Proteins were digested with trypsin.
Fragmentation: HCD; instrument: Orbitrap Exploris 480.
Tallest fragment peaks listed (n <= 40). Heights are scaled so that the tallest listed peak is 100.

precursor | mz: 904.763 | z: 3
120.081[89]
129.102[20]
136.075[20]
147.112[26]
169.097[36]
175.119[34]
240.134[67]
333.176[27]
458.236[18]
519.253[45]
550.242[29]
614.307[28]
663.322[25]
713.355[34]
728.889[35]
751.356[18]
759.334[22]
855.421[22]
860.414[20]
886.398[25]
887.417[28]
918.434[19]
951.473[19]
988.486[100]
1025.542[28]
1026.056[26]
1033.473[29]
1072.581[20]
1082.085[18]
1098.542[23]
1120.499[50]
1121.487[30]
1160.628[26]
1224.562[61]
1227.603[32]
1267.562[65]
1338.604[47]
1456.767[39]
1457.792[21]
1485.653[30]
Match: RLAEDQFQPAAFAFSDDNAVWADK
Chance of being right: 99%
Modifications: none; Elemental formula: C122H174N32O39; Share of listed intensity explained: 58%; Bonds covered: 12 of 23; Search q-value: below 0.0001; Neutral mass: 2711.267 Da; Order not shown by the fragments: R1-Q6, P9-A11, D17-V20, A22-D23
Assignments:
120.081[89] imm(F)
129.102[20] y1-H2O
136.075[20] none
147.112[26] y1
169.097[36] int PA
175.119[34] none
240.134[67] int PAA
333.176[27] y3
458.236[18] int PAAFA
519.253[45] y4
550.242[29] none
614.307[28] b11 2+
663.322[25] none
713.355[34] b6
728.889[35] none
751.356[18] none
759.334[22] none
855.421[22] none
860.414[20] b7
886.398[25] none
887.417[28] none
918.434[19] y8
951.473[19] none
988.486[100] b8
1025.542[28] none
1026.056[26] none
1033.473[29] y9
1072.581[20] none
1082.085[18] none
1098.542[23] none
1120.499[50] y10
1121.487[30] none
1160.628[26] none
1224.562[61] none
1227.603[32] b11
1267.562[65] y11
1338.604[47] y12
1456.767[39] none
1457.792[21] none
1485.653[30] y13